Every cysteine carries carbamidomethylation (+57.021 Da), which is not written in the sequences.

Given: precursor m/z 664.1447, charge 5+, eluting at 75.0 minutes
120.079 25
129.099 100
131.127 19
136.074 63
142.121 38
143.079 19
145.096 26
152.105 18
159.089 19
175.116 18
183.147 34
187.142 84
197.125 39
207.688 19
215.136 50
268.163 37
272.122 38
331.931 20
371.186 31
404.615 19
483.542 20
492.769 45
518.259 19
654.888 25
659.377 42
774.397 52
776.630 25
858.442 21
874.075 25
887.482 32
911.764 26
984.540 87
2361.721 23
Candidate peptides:
#1 LTAAEVLNHPWIREDGEASDKPLDNAVLSR [60%]
Observed mass: 3315.687 Da
Matched peaks:
* 984.540 = y9
* 187.142 = a2
* 774.397 = y7
* 215.136 = b2
* 492.769 = y9^2
* 659.377 = y6
* 197.125 = b2-H2O
* 272.122 = int. AAE
* 268.163 = b3-H2O
* 887.482 = y8
* 371.186 = int. AAEV
* 143.079 = int. AA
* 159.089 = Imm-W
* 175.116 = y1

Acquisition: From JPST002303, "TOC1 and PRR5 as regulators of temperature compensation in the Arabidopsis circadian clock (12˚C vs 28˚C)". This one is from Arabidopsis thaliana. Peptides were generated by digestion with trypsin. These are HCD spectra acquired on Orbitrap Exploris 480.